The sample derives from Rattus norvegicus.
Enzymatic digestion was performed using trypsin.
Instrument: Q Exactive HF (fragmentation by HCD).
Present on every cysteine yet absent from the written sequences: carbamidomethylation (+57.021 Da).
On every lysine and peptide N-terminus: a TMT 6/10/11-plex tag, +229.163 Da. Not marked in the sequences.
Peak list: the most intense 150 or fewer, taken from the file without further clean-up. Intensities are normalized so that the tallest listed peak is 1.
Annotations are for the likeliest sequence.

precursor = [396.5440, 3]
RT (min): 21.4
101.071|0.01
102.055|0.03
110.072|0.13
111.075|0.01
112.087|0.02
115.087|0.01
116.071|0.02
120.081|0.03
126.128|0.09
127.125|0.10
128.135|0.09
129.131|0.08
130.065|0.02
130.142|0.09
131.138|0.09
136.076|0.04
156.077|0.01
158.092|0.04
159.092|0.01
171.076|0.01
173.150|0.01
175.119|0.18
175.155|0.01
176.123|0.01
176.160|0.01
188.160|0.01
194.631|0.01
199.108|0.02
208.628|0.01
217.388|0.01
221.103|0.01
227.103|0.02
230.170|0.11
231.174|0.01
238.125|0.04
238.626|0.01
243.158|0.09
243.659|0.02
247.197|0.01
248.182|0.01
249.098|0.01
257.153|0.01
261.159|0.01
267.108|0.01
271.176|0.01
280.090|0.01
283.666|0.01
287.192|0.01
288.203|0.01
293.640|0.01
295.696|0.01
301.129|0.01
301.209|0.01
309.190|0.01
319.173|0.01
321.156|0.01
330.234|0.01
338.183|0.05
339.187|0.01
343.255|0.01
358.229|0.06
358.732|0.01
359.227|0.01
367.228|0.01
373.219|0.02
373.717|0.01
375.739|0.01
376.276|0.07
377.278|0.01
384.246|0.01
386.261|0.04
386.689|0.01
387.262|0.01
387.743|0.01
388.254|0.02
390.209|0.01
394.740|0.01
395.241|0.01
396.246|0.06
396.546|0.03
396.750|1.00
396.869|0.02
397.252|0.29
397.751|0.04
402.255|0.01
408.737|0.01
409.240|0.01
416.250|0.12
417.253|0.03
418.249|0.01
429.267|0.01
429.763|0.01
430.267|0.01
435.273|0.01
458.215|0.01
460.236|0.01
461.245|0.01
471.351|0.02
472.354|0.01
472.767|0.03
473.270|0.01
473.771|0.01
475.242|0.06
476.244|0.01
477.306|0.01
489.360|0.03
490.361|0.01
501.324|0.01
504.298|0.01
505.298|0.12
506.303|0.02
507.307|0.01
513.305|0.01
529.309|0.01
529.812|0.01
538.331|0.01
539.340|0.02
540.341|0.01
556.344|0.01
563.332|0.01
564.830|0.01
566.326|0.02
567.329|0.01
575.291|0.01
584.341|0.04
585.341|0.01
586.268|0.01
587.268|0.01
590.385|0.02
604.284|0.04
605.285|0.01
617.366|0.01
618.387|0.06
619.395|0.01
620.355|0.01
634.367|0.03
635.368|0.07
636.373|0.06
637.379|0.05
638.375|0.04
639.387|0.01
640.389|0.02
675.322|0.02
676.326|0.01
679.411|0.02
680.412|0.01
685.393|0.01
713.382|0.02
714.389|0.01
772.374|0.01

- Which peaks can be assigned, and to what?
  175.119	y1 +R
338.183	y2 +Y
475.242	y3 +H
238.125	y3 2+
604.284	y4 +E
675.322	y5 +A
772.374	y6 +P
386.689	y6 2+
416.250	b1 +W
513.305	b2 +P
584.341	b3 +A
713.382	b4 +E
158.092	y1-NH3
321.156	y2-NH3
458.215	y3-NH3
586.268	y4-H2O
293.640	y4-H2O 2+
566.326	b3-H2O
388.254	a1
556.344	a3
396.546	precursor 3+
102.055	E immonium
110.072	H immonium
112.087	R-NH3 immonium
136.076	Y immonium
159.092	W immonium
230.170	cleaved tag
126.128	reporter ion
127.125	reporter ion
128.135	reporter ion
129.131	reporter ion
130.142	reporter ion
131.138	reporter ion
111.075	H immonium iso1
176.123	y1 iso1
231.174	cleaved tag iso1
238.626	y3 2+ iso1
339.187	y2 iso1
417.253	b1 iso1
476.244	y3 iso1
567.329	b3-H2O iso1
585.341	b3 iso1
587.268	y4-H2O iso1
605.285	y4 iso1
676.326	y5 iso1
714.389	b4 iso1

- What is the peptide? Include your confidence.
  #1 WPAEHYR (confidence 99%)

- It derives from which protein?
  E3 SUMO-protein ligase RanBP2 (Ranbp2, A0A8I5YC36), residues 841 to 847; the same sequence is also encoded elsewhere (other genes: 1).

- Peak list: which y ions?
  y1, y2, y3, y4, y5 and y6.

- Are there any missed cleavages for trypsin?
  No.

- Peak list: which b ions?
  b1, b2, b3 and b4.